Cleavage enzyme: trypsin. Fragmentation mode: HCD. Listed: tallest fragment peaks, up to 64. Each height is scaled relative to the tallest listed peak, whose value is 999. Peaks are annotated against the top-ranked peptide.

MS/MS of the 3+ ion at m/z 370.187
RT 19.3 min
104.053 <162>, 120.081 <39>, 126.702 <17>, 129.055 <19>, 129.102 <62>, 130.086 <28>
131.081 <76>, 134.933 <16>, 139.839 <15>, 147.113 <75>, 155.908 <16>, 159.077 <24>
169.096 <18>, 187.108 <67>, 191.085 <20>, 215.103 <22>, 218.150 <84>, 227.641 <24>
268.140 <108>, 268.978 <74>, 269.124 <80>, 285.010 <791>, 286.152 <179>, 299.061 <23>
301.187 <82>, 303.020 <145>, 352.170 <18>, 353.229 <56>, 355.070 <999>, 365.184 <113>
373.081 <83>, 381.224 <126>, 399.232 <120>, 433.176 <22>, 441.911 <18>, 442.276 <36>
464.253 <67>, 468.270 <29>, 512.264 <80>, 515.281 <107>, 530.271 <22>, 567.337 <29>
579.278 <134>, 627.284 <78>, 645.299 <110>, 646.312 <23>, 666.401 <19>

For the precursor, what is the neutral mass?
Take the m/z, subtract 1.00728, multiply what remains by 3, and you get 1107.539 Da.

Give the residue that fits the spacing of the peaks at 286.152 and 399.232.
Gap of 113.080 observed, consistent with residue mass 113.084 for leucine or isoleucine (L/I).

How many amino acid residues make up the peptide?
9 residues in total.

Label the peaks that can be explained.
mz,ion
104.053,imm M
129.102,y1-H2O
130.086,y1-NH3
147.113,y1
218.150,y2
268.140,b2-H2O
269.124,b2-NH3
286.152,b2
301.187,y3-CH4SO
365.184,y3
381.224,b3-H2O
399.232,b3
433.176,DVM(+15.99)A internal
464.253,y4
512.264,b4-H2O
515.281,y5-CH4SO
530.271,b4
579.278,y5
627.284,b5-H2O
645.299,b5

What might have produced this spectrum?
{"ERLMDVM(+15.99)AK": "almost certain, 99%"}

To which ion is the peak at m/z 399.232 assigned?
The peak at m/z 399.232 is b3: the first 3 residues (ERL), charge 1+.